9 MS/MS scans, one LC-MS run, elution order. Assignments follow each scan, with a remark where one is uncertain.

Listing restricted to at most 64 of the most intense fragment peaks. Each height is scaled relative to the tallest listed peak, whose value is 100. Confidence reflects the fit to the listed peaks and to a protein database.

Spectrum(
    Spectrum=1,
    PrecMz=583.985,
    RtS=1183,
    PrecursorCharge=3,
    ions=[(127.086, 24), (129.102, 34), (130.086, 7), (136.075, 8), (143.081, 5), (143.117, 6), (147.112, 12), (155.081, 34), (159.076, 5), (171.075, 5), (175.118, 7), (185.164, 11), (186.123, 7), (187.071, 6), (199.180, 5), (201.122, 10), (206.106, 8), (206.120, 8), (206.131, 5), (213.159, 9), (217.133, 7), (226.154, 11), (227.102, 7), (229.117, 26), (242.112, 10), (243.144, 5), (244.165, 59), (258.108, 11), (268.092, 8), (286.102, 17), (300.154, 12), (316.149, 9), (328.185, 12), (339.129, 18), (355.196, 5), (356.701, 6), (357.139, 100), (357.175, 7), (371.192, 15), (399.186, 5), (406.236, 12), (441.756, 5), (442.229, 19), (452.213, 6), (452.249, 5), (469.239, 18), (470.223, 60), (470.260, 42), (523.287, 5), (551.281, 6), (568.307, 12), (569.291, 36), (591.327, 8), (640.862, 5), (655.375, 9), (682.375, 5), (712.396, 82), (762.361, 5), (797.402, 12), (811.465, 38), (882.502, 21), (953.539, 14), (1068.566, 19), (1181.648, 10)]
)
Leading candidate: [Delta:H(2)C(2)]-AGSDLVLDAAVGGKPEPK
Chance of being right: 85%
Intensity explained: 87%
Cleavages seen: 14 of 17
Residues whose order the peaks leave open: A1-G2, G13-K14, P15-E16
Explained peaks: 127.086 is a2 | 129.102 is y1-18 | 130.086 is y1-17 | 143.081 is internal-AA | 147.112 is y1 | 155.081 is b2 | 159.076 is internal-DA-28 | 185.164 is internal-LV-28 | 186.123 is internal-GK | 187.071 is internal-DA | 201.122 is internal-DL-28 | 213.159 is internal-LV | 226.154 is y2-18 | 227.102 is internal-PE | 229.117 is internal-DL | 242.112 is b3 | 243.144 is internal-GGK | 244.165 is y2 | 258.108 is internal-DAA | 300.154 is internal-LDA | 316.149 is internal-SDL | 328.185 is internal-DLV | 339.129 is b4-18 | 355.196 is y3-18 | 356.701 is y7^2+ | 357.139 is b4 | 357.175 is internal-DAAV | 371.192 is internal-LDAA | 406.236 is y8^2+ | 441.756 is y9^2+ | 442.229 is a5 | 452.213 is b5-18 | 452.249 is y4-18 | 470.223 is b5 | 470.260 is y4 | 551.281 is b6-18 | 569.291 is b6 | 591.327 is y12^2+ | 640.862 is y13^2+ | 655.375 is y6 | 682.375 is b7 | 712.396 is y7 | 797.402 is b8 | 811.465 is y8 | 882.502 is y9 | 953.539 is y10 | 1068.566 is y11 | 1181.648 is y12

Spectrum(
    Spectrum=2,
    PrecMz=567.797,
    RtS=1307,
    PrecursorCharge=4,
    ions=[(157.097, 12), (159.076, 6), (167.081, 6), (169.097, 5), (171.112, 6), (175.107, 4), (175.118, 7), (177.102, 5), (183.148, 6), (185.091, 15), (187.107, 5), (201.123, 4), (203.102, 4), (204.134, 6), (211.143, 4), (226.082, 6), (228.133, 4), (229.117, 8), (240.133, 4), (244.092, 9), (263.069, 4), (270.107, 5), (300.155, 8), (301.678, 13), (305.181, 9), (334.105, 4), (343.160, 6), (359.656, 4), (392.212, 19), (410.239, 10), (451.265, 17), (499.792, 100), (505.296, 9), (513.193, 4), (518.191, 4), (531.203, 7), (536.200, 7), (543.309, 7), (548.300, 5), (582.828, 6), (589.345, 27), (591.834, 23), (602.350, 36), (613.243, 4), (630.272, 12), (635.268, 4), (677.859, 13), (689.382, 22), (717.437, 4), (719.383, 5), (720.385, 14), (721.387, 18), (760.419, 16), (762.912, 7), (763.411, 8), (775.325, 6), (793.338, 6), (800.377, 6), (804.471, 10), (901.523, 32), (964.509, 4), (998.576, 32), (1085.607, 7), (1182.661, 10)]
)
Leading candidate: VSAENEIGIGDPSPPSKPVFAR at M+1
Chance of being right: 99%
Intensity explained: 63%
Cleavages seen: 13 of 21
Residues whose order the peaks leave open: V1-S2, A3-E6, G10-D11, P18-A21
Explained peaks: 157.097 is internal-PS-28 | 159.076 is internal-SA | 167.081 is internal-PS-18 | 169.097 is b2-18 | 171.112 is internal-IG | 175.118 is y1 | 185.091 is internal-PS | 187.107 is b2 | 226.082 is internal-EN-18 | 228.133 is internal-GIG | 240.133 is b3-18 | 244.092 is internal-EN | 270.107 is internal-GDP | 300.155 is internal-EIG | 343.160 is internal-GIGD | 410.239 is internal-PPSK | 451.265 is y8^2+ | 499.792 is y9^2+ | 543.309 is y10^2+ | 582.828 is y11-18^2+ | 589.345 is y5 | 591.834 is y11^2+ | 613.243 is b6-17 | 630.272 is b6 | 677.859 is y13^2+ | 717.437 is y6 | 762.912 is y15^2+ | 763.411 is y15^2+ isotope | 800.377 is b8 | 804.471 is y7 | 901.523 is y8 | 998.576 is y9 | 1085.607 is y10 | 1182.661 is y11

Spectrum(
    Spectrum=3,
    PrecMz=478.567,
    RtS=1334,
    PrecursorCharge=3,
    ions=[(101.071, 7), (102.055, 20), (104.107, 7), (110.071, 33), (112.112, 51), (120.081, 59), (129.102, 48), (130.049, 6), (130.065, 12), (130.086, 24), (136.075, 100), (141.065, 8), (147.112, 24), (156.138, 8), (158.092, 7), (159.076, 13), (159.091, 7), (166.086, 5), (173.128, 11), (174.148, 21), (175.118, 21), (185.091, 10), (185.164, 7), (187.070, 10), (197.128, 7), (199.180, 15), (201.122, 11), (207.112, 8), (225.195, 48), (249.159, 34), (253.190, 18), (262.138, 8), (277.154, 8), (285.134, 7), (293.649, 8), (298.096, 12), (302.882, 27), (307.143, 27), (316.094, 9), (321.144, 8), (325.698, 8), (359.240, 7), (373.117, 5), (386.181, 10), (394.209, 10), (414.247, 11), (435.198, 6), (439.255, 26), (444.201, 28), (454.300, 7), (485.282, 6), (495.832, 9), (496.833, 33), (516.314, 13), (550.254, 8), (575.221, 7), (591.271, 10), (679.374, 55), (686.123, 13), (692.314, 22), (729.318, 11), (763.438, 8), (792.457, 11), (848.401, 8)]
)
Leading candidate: [Delta:H(2)C(2)]-ILEGM[Oxidation]GVTFHC[Carbamidomethyl]K
Chance of being right: 85%
Intensity explained: 41%
Cleavages seen: 8 of 11
Residues whose order the peaks leave open: I1-L2, E3-G4, G6-V7
Explained peaks: 102.055 is imm. E | 110.071 is imm. H | 112.112 is a1 | 120.081 is imm. F | 129.102 is y1-18 | 130.086 is y1-17 | 147.112 is y1 | 225.195 is a2 | 253.190 is b2 | 307.143 is y2 | 386.181 is internal-TFH | 439.255 is b4 | 444.201 is y3 | 591.271 is y4 | 692.314 is y5 | 848.401 is y7

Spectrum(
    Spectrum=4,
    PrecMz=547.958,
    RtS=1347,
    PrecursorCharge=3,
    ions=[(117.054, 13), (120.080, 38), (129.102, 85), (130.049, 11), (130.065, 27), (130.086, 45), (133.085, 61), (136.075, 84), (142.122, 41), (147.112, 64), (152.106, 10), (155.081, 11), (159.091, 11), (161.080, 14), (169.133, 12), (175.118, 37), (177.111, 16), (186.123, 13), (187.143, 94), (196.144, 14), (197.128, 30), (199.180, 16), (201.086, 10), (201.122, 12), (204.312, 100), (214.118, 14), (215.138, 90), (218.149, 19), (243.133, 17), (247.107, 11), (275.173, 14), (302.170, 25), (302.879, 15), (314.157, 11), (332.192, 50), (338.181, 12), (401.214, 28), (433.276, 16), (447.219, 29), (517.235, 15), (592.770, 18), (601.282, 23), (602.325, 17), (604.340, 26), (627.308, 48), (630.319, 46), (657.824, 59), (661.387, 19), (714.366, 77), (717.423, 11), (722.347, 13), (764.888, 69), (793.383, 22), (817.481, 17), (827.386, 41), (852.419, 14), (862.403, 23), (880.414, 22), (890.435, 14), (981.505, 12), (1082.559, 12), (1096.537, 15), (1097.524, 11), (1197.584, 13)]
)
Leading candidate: ITLLW[Dioxidation]RPPADDGGAK
Chance of being right: 85%
Intensity explained: 44%
Cleavages seen: 10 of 14
Residues whose order the peaks leave open: W5-R6, P7-D10
Explained peaks: 129.102 is y1-18 | 130.086 is y1-17 | 147.112 is y1 | 159.091 is imm. W | 187.143 is a2 | 197.128 is b2-18 | 201.122 is y2-17 | 215.138 is b2 | 218.149 is y2 | 275.173 is y3 | 332.192 is y4 | 447.219 is y5 | 592.770 is y11-17^2+ | 601.282 is y11^2+ | 657.824 is y12^2+ | 714.366 is y13^2+ | 764.888 is y14^2+ | 827.386 is y9

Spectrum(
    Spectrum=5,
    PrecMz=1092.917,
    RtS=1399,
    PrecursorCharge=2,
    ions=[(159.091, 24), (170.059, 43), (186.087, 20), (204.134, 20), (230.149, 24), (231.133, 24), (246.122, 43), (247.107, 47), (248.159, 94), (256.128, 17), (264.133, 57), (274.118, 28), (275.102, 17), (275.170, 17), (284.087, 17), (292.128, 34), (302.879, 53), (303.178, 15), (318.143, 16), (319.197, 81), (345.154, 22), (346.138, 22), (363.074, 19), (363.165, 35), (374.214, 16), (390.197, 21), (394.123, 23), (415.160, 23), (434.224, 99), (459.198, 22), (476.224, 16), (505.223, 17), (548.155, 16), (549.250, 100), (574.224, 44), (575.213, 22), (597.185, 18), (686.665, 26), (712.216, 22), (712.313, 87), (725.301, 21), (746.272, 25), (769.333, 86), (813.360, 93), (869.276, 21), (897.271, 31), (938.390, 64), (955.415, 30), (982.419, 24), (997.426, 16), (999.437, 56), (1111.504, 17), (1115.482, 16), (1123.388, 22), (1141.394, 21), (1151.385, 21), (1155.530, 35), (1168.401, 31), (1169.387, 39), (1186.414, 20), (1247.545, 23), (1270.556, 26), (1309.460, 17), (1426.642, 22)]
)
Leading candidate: QYANDNGVDGVWTYDDATK plus an iron(III) ion in place of three protons (+52.911 Da), site not determined
Chance of being right: 90%
Explained peaks: 159.091 is imm. W | 186.087 is internal-AN | 230.149 is y2-18 | 231.133 is y2-17 | 248.159 is y2 | 264.133 is a2 | 274.118 is b2-18 | 275.102 is b2-17 | 292.128 is b2 | 319.197 is y3 | 345.154 is b3-18 | 346.138 is b3-17 | 363.165 is b3 | 394.123 is internal-YDD | 434.224 is y4 | 459.198 is b4-18 | 549.250 is y5 | 712.313 is y6 | 813.360 is y7 | 897.271 is b8-18 | 982.419 is y8-17 | 999.437 is y8 | 1155.530 is y10 | 1270.556 is y11 | 1426.642 is y13

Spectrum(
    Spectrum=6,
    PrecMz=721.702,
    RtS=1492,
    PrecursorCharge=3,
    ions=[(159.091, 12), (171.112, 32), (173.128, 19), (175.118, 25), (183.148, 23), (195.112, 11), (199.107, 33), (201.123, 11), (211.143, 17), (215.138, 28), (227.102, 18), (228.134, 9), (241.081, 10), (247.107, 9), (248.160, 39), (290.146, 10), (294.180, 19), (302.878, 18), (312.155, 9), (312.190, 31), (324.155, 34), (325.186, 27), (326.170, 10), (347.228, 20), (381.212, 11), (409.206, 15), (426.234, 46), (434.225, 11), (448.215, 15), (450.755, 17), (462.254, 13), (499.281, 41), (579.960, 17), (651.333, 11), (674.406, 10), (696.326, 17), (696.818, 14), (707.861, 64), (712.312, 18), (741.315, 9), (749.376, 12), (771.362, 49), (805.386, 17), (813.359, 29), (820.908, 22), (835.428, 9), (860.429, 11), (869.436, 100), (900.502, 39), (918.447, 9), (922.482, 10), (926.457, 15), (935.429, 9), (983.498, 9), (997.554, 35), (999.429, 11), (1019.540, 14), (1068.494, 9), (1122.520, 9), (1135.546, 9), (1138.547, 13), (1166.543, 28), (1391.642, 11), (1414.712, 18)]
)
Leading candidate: no confident match

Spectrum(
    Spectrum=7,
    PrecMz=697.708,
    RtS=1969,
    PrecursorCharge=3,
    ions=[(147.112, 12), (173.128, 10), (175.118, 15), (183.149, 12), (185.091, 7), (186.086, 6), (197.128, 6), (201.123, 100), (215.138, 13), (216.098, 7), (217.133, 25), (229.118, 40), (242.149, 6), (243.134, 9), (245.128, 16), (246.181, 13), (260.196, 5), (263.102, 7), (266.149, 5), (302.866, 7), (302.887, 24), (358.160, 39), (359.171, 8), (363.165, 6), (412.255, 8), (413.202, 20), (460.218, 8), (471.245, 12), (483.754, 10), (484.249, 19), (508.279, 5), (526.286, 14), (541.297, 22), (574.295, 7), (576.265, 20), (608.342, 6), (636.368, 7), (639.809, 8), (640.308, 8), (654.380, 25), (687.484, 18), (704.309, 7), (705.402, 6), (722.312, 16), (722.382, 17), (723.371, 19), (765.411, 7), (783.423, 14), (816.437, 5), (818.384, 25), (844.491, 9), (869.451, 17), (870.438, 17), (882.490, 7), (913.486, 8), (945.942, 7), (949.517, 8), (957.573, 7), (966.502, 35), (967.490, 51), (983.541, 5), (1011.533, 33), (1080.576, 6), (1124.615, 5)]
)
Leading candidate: DIEIKPSVELPFNTFNVK at M+1
Chance of being right: 40%
Could also be: DIEIKPSVELPFN[Deamidated]TFNVK, probability 25%; DIEIKPSVELPFNTFN[Deamidated]VK, probability 25%
Explained peaks, assuming the first: 147.112 is y1 | 201.123 is a2 | 229.118 is b2 | 246.181 is y2 | 358.160 is b3 | 359.171 is internal-PFN | 363.165 is internal-FNT | 412.255 is internal-KPSV | 413.202 is internal-PSVE | 460.218 is internal-PFNT | 471.245 is b4 | 483.754 is y8^2+ | 526.286 is internal-PSVEL | 608.342 is y5 | 722.382 is y6 | 765.411 is b7-18 | 783.423 is b7 | 869.451 is y7 | 882.490 is b8 | 966.502 is y8 | 983.541 is a9 | 1011.533 is b9 | 1124.615 is b10

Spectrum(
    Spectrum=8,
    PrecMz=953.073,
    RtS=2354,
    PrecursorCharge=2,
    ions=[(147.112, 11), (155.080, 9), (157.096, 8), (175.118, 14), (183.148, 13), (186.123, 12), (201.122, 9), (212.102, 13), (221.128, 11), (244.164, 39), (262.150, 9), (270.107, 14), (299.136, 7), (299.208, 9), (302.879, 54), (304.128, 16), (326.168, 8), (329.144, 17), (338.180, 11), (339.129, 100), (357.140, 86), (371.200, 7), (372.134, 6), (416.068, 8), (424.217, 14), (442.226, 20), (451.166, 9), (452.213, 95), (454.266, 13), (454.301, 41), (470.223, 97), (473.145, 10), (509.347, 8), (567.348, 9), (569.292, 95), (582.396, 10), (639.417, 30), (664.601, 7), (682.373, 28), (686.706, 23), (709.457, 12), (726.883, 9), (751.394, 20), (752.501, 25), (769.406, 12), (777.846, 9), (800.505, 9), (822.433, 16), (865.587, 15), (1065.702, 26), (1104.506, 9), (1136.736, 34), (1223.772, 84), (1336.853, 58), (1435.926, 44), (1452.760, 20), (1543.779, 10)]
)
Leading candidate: [Delta:H(2)C(2)]-AGDSIVLSAISILGKPLPK
Chance of being right: 90%
Intensity explained: 76%
Cleavages seen: 15 of 18
Residues whose order the peaks leave open: A1-G2, I10-S11, P16-L17
Explained peaks: 147.112 is y1 | 155.080 is b2 | 186.123 is internal-GK | 201.122 is internal-SI | 244.164 is y2 | 270.107 is b3 | 299.208 is internal-LGK | 329.144 is a4 | 339.129 is b4-18 | 357.140 is b4 | 442.226 is a5 | 452.213 is b5-18 | 454.301 is y4 | 470.223 is b5 | 569.292 is b6 | 582.396 is y5 | 639.417 is y6 | 682.373 is b7 | 709.457 is y14-18^2+ | 751.394 is b8-18 | 752.501 is y7 | 769.406 is b8 | 822.433 is b9-18 | 865.587 is y8 | 1065.702 is y10 | 1136.736 is y11 | 1223.772 is y12 | 1336.853 is y13 | 1435.926 is y14

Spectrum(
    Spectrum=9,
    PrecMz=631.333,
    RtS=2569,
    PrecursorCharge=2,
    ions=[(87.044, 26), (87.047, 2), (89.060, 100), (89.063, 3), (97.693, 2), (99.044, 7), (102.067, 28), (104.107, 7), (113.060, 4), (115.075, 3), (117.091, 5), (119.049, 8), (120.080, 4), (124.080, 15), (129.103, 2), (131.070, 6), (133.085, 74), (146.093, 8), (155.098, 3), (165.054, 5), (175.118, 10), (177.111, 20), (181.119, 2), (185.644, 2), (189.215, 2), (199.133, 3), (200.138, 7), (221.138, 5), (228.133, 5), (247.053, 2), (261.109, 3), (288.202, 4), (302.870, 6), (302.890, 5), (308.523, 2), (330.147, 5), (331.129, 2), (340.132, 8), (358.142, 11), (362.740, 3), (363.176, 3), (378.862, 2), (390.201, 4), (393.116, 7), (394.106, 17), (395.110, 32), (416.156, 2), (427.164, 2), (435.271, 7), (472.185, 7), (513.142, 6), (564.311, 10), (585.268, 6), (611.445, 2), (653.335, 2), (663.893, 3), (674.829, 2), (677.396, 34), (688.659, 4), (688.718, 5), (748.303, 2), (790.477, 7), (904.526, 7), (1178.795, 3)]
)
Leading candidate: C[Pyro-carbamidomethyl]TINILEFLR
Chance of being right: 70%
Explained peaks: 120.080 is imm. F | 175.118 is y1 | 288.202 is y2 | 330.147 is a3 | 340.132 is b3-18 | 358.142 is b3 | 390.201 is internal-LEF | 435.271 is y3 | 472.185 is b4 | 564.311 is y4 | 585.268 is b5 | 677.396 is y5 | 790.477 is y6 | 904.526 is y7

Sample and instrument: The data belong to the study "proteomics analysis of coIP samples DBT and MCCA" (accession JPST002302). Species sampled: Mus musculus. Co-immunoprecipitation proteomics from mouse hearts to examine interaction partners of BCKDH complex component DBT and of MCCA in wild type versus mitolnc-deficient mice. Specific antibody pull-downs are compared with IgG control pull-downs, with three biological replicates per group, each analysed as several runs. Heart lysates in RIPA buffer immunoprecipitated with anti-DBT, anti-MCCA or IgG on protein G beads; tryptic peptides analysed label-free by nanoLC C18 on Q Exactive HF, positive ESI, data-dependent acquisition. Sample conditions: genotype: wild type; treatment: anti-MCCA antibody pull-down. Digestion was done with trypsin. The data were collected using HCD fragmentation.